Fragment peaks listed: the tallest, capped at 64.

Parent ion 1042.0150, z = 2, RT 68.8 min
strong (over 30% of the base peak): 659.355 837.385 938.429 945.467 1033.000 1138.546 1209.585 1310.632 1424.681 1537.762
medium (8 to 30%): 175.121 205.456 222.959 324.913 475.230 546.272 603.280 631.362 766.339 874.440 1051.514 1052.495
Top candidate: KGC(cam)SIINTASITAYQGNER (near certain)
Formula: C86H143N27O31S
Precursor error: -0.5 ppm
Matched intensity: 92%
Protein match: Oxidoreductase (BATR1942_02850, A0ABM5LUI0)
Protein positions: 168-186
Taxon: Bacillus atrophaeus
What each peak is:
y13 1424.681
y14 1537.762
y12 1310.632
y8 938.429
precursor-18^2+ 1033.000
b6 659.355
y11 1209.585
y10 1138.546
b9 945.467
y7 837.385
y6 766.339
y5 603.280
b5 546.272
y9 1051.514
y4 475.230
y1 175.121
b8 874.440
a6 631.362

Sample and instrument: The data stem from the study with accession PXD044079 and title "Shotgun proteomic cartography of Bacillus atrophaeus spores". Organism of origin: Bacillus atrophaeus ATCC 9372. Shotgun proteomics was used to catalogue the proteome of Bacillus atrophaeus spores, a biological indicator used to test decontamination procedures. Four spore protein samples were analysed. Recorded for this sample: strain: ATCC 9372; material: spores; extract: SDS-PAGE single band, trypsin digest. Enzyme: trypsin. Mass spectrometer: Q Exactive HF.